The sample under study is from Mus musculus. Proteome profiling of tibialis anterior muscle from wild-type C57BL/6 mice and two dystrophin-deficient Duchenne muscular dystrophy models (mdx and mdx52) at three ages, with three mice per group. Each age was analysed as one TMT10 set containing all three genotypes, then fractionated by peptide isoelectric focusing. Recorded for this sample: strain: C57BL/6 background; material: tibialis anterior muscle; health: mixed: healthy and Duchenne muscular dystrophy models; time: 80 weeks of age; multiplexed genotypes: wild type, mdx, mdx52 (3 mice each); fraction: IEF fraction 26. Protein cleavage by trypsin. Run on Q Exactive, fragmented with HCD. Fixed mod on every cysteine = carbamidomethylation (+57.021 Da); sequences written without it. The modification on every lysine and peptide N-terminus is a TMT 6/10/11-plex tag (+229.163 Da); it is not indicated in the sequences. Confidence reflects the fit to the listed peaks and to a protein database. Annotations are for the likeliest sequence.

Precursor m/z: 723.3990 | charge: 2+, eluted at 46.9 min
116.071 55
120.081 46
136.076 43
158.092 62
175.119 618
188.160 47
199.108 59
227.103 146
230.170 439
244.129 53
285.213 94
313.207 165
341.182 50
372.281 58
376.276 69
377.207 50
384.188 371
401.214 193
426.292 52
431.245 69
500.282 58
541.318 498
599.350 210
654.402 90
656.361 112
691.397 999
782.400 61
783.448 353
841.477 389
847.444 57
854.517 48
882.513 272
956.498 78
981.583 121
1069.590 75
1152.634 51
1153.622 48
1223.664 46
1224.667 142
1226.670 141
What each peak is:
  175.119 y(1)
  401.214 y(3)
  500.282 y(4)
  599.350 y(5)
  841.477 y(7)
  956.498 y(8)
  1069.590 y(9)
  377.207 b(1)
  847.444 b(5)
  158.092 y(1)-17
  384.188 y(3)-17
  426.292 b(2)-64
  541.318 b(3)-64
  654.402 b(4)-64
  783.448 b(5)-64
  882.513 b(6)-64
  981.583 b(7)-64
  691.397 p-64^2+
  230.170 cleaved tag
Call: M[Oxidation]LDLEVVPER, probability 99%
PTMs: oxidation on M1
Formula: C60[13C]4H109N14[15N]O20S
Mass error: +2.5 ppm
Intensity explained: 76%
Species: Mus musculus
Measured neutral mass: 1444.783 Da
Residues the ladder does not order: L4-E5, P8-E9